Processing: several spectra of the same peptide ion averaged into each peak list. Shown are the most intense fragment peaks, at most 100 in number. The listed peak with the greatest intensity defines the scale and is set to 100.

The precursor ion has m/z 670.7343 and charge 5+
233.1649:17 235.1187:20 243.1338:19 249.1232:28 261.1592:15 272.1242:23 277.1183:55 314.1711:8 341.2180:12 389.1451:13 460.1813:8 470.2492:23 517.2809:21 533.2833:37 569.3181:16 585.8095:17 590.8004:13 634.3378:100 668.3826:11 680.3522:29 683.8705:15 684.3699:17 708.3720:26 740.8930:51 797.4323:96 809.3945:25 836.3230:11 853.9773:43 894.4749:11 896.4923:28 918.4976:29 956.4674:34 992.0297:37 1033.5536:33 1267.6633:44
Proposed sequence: SDWATM[+15.9949]QFAAEIFEILNVPHHVEVVSAHR
P(correct): 99%
Monoisotopic mass: 3348.6350 Da
Explained intensity: 82%
Bond coverage: 16 of 28
Taxon: Escherichia coli
Peak assignments: 233.1649 (IF-CO internal) | 235.1187 (PH internal) | 243.1338 (EI internal) | 249.1232 (FE-CO internal) | 261.1592 (IF internal) | 272.1242 (AAE internal) | 277.1183 (FE internal) | 314.1711 (AEI internal) | 341.2180 (ILN internal) | 389.1451 (b3) | 460.1813 (b4) | 470.2492 (y4) | 517.2809 (y9(2+)) | 569.3181 (y5) | 585.8095 (y10(2+)) | 634.3378 (y11(2+)) | 668.3826 (y6) | 683.8705 (y12(2+)) | 684.3699 (y12(2+)+i) | 740.8930 (y13(2+)) | 797.4323 (y7) | 836.3230 (b7) | 853.9773 (y15(2+)) | 896.4923 (y8) | 918.4976 (y16(2+)) | 992.0297 (y17(2+)) | 1033.5536 (y9) | 1267.6633 (y11)

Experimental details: The sample derives from Escherichia coli. Tandem mass spectra were obtained by HCD.